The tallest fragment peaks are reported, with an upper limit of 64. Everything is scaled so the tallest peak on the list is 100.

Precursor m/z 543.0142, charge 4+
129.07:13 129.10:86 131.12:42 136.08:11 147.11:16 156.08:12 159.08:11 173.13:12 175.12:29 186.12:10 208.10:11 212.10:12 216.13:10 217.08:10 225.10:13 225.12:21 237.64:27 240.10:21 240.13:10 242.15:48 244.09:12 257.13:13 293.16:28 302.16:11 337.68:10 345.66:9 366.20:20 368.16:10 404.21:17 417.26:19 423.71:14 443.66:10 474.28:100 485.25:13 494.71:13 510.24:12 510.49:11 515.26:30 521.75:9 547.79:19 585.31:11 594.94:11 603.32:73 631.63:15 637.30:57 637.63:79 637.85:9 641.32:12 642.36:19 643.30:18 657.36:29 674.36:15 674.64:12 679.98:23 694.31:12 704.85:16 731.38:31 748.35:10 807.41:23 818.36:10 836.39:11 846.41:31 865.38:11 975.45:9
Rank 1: LQQQQRPEDAEDGAEGGGKR [0.99]
PTMs: none; Formula: C86H141N31O35; Intensity explained: 44%; Backbone bonds with an ion: 11 of 19; Taxon: Homo sapiens; Order taken from the database: L1-Q2, Q5-R6, P7-A10, G17-K19
Peak identities:
129.07  internal GA
175.12  y1
186.12  internal GK
225.12  b2-NH3
237.64  y5++
242.15  b2
244.09  internal DGA
257.13  internal QQ
293.16  y6-H2O++
302.16  y6++
337.68  y7++
366.20  y8++
417.26  y4
423.71  y9++
474.28  y5
585.31  y6-H2O
603.32  y6
643.30  y18+++
674.36  y7
694.31  y14++
731.38  y8
748.35  b13++
836.39  y16++
846.41  y9
975.45  y10

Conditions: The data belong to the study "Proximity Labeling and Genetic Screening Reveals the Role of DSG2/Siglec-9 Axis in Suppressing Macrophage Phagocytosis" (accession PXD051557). Organism: Homo sapiens. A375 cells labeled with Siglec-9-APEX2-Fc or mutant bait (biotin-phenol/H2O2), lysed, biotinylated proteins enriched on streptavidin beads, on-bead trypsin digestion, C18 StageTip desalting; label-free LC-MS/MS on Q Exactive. Sample details: strain: A375 melanoma cell line; material: cells; extract: streptavidin enrichment of biotinylated proteins. Proteins were proteolysed with trypsin. Instrument = Q Exactive; fragmentation = HCD.